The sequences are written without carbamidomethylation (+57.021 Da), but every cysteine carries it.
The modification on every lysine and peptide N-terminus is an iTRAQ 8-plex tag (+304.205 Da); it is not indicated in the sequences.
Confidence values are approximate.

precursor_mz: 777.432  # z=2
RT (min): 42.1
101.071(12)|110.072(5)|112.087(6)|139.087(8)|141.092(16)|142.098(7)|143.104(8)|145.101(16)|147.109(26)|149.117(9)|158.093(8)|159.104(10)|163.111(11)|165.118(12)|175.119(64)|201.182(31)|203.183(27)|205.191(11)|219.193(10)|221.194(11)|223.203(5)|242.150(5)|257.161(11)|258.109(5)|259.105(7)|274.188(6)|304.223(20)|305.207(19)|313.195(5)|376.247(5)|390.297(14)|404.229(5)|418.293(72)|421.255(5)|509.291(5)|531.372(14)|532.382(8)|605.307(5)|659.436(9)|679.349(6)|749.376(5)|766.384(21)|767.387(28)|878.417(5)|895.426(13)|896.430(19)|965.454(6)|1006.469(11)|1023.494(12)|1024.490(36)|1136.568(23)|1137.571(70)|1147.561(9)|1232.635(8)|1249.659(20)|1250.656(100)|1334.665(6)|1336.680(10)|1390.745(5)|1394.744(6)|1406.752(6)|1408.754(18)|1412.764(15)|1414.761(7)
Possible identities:
1. LLQESGNSFVR (confidence 99%)
Modified residues: only the fixed ones
Elemental formula: C61[13C]7H112N19[15N]O21
Bond coverage: 8 of 10
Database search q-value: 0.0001
Observed mass: 1552.849 Da
Fragment ions:
mz,ion
175.119,y1
274.188,y2
421.255,y3
679.349,y6
766.384,y7
895.426,y8
1023.494,y9
1136.568,y10
418.293,b1
531.372,b2
659.436,b3
158.093,y1-NH3
257.161,y2-NH3
404.229,y3-NH3
605.307,y5-NH3
1006.469,y9-NH3
390.297,a1
259.105,internal SGN
101.071,imm Q
112.087,imm R-NH3

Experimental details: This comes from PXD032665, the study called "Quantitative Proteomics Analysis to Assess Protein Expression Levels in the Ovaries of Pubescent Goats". organism=Capra hircus. Recorded for this sample: strain: Anhui white goat; material: ovary; itraq mix: prepubertal and pubertal ovaries. The digesting enzyme was trypsin. Acquisition instrument: Q Exactive HF.